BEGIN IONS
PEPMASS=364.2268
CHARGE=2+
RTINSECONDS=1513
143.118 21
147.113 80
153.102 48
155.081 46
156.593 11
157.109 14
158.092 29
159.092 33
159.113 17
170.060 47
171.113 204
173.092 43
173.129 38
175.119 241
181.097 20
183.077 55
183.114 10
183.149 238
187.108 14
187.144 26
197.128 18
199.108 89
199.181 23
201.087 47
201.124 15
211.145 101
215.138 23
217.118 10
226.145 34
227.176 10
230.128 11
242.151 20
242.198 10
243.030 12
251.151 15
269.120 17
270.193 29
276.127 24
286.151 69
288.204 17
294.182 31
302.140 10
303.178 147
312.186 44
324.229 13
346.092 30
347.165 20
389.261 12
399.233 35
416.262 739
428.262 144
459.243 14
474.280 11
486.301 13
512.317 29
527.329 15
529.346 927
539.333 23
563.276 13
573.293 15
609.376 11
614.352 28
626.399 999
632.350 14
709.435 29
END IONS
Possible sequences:
1) LPTLGAR: 0.80
Explained peaks:
y1 175.119
y3 303.178
y4 416.262
b2 211.145
y1-H2O 157.109
y1-NH3 158.092
y3-NH3 286.151
y4-NH3 399.233
b3-H2O 294.182
a2 183.149
LGA internal 242.151

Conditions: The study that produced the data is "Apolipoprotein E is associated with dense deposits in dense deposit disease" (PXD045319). The sample originates from Homo sapiens. The study compares the glomerular proteome of two forms of C3 glomerulopathy, dense deposit disease and C3 glomerulonephritis, to explain why deposits appear dense only in dense deposit disease. Glomeruli were laser-microdissected from kidney biopsies of patient cases and controls and analysed by label-free LC-MS/MS. Cleavage enzyme: trypsin.